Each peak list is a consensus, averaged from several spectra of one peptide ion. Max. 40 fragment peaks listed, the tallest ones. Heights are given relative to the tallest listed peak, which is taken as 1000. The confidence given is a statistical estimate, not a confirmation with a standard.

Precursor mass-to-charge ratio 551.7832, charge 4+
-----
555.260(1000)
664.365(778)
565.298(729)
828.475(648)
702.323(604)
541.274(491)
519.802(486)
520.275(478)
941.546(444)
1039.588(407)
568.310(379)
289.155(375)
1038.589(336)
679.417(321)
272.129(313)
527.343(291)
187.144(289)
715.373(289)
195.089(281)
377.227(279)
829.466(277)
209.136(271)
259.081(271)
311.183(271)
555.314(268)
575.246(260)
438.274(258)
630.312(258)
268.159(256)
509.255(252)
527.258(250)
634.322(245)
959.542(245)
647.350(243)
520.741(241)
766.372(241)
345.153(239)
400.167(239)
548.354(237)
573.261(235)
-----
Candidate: HVGNFFAFDMPLLFVHGQK, probability 90%
Chemical formula: C106H150N26O24S; Calculated monoisotopic mass: 2203.1037 Da
Peaks accounted for: 209.136 a(2), 519.802 y(9)++, 527.258 a(5), 555.260 b(5), 568.310 y(5), 575.246 b(10)-NH3++, 634.322 y(11)-NH3++, 702.323 b(6), 715.373 y(6), 828.475 y(7), 829.466 y(7) isotope, 941.546 y(8), 1038.589 y(9), 1039.588 y(9) isotope

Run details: The sample was prepared from Zea mays. The spectra were recorded with CID fragmentation.